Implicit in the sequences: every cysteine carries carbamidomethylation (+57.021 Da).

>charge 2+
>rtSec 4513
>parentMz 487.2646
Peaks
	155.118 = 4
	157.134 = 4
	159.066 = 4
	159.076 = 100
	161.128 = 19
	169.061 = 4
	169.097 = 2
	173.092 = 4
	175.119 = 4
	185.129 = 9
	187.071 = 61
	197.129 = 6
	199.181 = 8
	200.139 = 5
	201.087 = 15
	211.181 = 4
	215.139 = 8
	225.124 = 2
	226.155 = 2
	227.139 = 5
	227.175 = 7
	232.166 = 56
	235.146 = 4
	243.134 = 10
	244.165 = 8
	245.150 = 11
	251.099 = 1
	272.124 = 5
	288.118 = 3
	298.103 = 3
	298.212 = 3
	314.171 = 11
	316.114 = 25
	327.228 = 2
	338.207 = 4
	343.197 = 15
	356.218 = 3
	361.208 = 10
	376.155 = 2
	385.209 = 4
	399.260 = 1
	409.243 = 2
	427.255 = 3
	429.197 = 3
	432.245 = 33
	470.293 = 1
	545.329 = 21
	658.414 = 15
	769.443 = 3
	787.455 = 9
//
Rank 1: no confident match
Precursor neutral mass: 972.515 Da

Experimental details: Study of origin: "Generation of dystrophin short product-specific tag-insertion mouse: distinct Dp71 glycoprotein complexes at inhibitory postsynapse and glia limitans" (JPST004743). Sample origin: Mus musculus. The proteins were cleaved with trypsin. Acquisition: HCD on Q Exactive.